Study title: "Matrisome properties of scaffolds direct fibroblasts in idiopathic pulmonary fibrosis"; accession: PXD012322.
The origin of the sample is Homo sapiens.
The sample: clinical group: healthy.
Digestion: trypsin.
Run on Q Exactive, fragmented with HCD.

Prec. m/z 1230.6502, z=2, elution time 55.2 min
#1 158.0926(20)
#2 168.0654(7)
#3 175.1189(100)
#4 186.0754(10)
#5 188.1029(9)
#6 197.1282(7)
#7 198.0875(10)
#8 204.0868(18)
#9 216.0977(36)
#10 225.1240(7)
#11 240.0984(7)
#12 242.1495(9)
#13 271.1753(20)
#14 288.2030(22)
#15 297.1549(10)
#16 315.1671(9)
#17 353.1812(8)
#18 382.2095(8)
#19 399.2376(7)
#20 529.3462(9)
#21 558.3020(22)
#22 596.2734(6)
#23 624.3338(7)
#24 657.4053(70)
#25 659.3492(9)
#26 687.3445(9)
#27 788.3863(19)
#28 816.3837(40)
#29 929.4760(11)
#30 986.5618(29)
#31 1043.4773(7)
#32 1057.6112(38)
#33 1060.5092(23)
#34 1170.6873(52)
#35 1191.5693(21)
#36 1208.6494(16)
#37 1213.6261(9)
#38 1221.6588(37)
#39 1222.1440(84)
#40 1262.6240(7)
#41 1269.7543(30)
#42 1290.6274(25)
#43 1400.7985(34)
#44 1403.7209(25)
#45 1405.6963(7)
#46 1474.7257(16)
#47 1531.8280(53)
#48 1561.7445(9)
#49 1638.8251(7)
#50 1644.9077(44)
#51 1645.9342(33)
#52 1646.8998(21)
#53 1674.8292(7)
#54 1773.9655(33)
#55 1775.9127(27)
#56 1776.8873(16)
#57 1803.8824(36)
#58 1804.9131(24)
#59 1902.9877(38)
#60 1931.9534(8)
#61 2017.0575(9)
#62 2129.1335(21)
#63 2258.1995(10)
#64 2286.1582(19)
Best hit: NTVSREELMMVLASLEQLQIR - secure, 99%
PTMs: none
Elemental formula: C104H182N30O34S2
Calculated monoisotopic mass: 2459.2876 Da
Mass error: -0.7 ppm
Share of listed intensity explained: 84%
Cleavages seen: 17 of 20
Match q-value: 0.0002
Species: Homo sapiens
Neutral mass: 2459.286 Da
Order not shown by the fragments: N1-T2, S4-R5, L18-Q19
Marked peaks:
* 158.09 = y1-NH3
* 175.12 = y1
* 188.10 = a2
* 198.09 = b2-H2O
* 216.10 = b2
* 242.15 = int QL
* 271.18 = y2-NH3
* 288.20 = y2
* 297.15 = b3-H2O
* 315.17 = b3
* 399.24 = y3-NH3
* 529.35 = y4
* 558.30 = b5
* 596.27 = b10²⁺
* 657.41 = y5
* 659.35 = a6
* 687.34 = b6
* 788.39 = a7
* 816.38 = b7
* 929.48 = b8
* 986.56 = y8
* 1043.48 = b9-NH3
* 1057.61 = y9
* 1060.51 = b9
* 1170.69 = y10
* 1191.57 = b10
* 1221.66 = parent-H2O²⁺
* 1222.14 = parent-NH3²⁺
* 1262.62 = a11
* 1269.75 = y11
* 1290.63 = b11
* 1400.80 = y12
* 1403.72 = b12
* 1474.73 = b13
* 1531.83 = y13
* 1561.74 = b14
* 1644.91 = y14
* 1674.83 = b15
* 1773.97 = y15
* 1775.91 = a16
* 1803.88 = b16
* 1902.99 = y16
* 1931.95 = b17
* 2129.13 = y18-NH3
* 2258.20 = a20
* 2286.16 = b20